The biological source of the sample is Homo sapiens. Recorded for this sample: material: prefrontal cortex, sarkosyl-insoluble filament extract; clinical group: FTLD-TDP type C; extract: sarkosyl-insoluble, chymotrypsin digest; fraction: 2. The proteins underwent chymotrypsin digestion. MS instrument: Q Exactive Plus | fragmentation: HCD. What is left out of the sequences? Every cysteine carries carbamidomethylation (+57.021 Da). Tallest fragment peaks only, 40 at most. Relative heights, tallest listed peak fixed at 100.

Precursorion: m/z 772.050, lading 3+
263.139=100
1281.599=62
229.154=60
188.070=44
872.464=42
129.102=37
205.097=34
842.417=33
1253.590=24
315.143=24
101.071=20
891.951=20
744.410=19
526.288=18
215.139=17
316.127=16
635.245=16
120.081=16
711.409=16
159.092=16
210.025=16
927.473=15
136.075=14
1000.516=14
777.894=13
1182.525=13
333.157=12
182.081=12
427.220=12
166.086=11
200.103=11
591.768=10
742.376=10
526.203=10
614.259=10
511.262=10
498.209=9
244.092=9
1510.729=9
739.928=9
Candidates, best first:
1) GNKIDLSEQRQVDAEVAQQW | probable
Modifications: none
Calculated mass: 2313.1349 Da
Explained intensity: 25%
Bond coverage: 7 of 19
Species: Homo sapiens
Precursor neutral mass: 2313.128 Da
Order not shown by the fragments: G1-D13
Fragment annotation: imm. Q = 101.071; imm. W = 159.092; y1 = 205.097; y2-H2O = 315.143; y2-NH3 = 316.127; y2 = 333.157; b13^2 = 742.376; b14^2 = 777.894; b15^2 = 842.417; b16^2 = 891.951; b17^2 = 927.473